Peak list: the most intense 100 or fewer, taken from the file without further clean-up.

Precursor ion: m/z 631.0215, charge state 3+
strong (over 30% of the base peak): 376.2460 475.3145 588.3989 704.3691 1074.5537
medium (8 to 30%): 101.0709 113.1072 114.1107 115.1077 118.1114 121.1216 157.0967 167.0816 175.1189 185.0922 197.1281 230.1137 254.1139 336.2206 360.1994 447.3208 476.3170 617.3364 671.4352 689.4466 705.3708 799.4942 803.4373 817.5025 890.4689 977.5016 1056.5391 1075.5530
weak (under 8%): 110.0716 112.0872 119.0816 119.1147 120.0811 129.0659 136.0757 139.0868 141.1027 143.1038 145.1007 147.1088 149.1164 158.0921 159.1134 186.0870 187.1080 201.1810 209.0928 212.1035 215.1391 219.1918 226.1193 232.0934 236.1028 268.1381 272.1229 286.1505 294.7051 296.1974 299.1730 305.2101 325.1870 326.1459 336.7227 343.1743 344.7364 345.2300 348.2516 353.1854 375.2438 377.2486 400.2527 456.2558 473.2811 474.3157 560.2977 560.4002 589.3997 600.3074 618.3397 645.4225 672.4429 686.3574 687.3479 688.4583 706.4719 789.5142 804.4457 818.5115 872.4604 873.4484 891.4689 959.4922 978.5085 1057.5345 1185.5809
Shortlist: {"[+304.2054]-AVLTQPSSVSGSLGQR": "99%"}
Molecular formula: C73[13C]7H139N24[15N]O27
Calculated monoisotopic mass: 1890.0477 Da
Precursor error: -2.7 ppm
Cleavages seen: 13 of 15
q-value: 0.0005
Observed mass: 1890.043 Da
Peptide ends: one end was not made by the enzyme
Order not shown by the fragments: G11-S12, G14-Q15
Explained peaks: 175.12 is y1 | 360.20 is y3 | 473.28 is y4 | 617.34 is y6 | 704.37 is y7 | 803.44 is y8 | 890.47 is y9 | 977.50 is y10 | 1074.55 is y11 | 376.25 is b1 | 475.31 is b2 | 588.40 is b3 | 689.45 is b4 | 817.50 is b5 | 158.09 is y1-NH3 | 286.15 is y2-NH3 | 343.17 is y3-NH3 | 456.26 is y4-NH3 | 600.31 is y6-NH3 | 686.36 is y7-H2O | 687.35 is y7-NH3 | 872.46 is y9-H2O | 873.45 is y9-NH3 | 959.49 is y10-H2O | 1056.54 is y11-H2O | 1185.58 is y12-NH3 | 671.44 is b4-H2O | 799.49 is b5-H2O | 348.25 is a1 | 447.32 is a2 | 789.51 is a5 | 157.10 is internal PS-CO | 159.11 is internal SV-CO | 167.08 is internal PS-H2O | 185.09 is internal PS | 186.09 is internal GQ | 187.11 is internal SV | 197.13 is internal LT-H2O | 212.10 is internal TQ-H2O | 215.14 is internal LT | 226.12 is internal QP | 230.11 is internal TQ | 232.09 is internal SGS | 254.11 is internal PSS-H2O | 272.12 is internal PSS | 299.17 is internal LGQ | 101.07 is immonium Q | 112.09 is immonium R-NH3 | 305.21 is tag ion | 113.11 is reporter ion | 114.11 is reporter ion | 115.11 is reporter ion | 118.11 is reporter ion | 119.11 is reporter ion | 121.12 is reporter ion | 377.25 is b1 13C | 476.32 is b2 13C | 589.40 is b3 13C | 618.34 is y6 13C | 672.44 is b4-H2O 13C | 705.37 is y7 13C | 804.45 is y8 13C | 818.51 is b5 13C | 891.47 is y9 13C | 978.51 is y10 13C | 1057.53 is y11-H2O 13C | 1075.55 is y11 13C

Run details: Sampled organism(s): Capra hircus. Recorded for this sample: strain: Anhui white goat; material: ovary; itraq mix: prepubertal and pubertal ovaries. Proteins were digested with trypsin. MS used: Q Exactive HF.